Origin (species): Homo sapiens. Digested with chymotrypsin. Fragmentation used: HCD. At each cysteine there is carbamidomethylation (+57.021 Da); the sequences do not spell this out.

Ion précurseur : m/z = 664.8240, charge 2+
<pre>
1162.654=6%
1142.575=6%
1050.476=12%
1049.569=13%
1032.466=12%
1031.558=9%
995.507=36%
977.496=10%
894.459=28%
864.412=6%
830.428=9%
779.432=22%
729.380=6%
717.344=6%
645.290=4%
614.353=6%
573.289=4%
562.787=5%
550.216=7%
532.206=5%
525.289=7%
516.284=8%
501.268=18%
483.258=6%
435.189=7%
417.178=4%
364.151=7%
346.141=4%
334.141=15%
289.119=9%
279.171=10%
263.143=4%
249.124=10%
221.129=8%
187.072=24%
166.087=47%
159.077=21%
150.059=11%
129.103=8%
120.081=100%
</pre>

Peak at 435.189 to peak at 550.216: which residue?
The gap amounts to 115.027; the matching residue is aspartate (D) at residue mass 115.027.

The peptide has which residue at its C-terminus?
That is phenylalanine (F).

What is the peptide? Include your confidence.
1) DAFTDLKN[+0.9840]GSLF (prob. 95%)

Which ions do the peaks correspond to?
Imm-F (120.081), y1 (166.087), y9 (995.507), y8 (894.459), b2 (187.072), y7 (779.432), a2 (159.077), b3 (334.141), b10-H2O (1032.466), b10 (1050.476), y2 (279.171), int(FT) (249.124), y9-H2O (977.496), int(FT-CO) (221.129), b4 (435.189), b5 (550.216), int(FTD) (364.151), y10 (1142.575), b5-H2O (532.206), y10-H2O++ (562.787), int(FTD-H2O) (346.141), b4-H2O (417.178), b6-H2O (645.290)

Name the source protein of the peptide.
Vitronectin (VTN, P04004), residues 162 to 173.

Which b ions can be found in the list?
b2, b3, b4, b5 and b10.

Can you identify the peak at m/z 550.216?
The ion observed at m/z 550.216 is b5. It represents the first 5 residues (DAFTD), charge 1+.

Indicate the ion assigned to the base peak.
Peak at m/z 120.081, assigned Imm-F: the immonium ion of phenylalanine.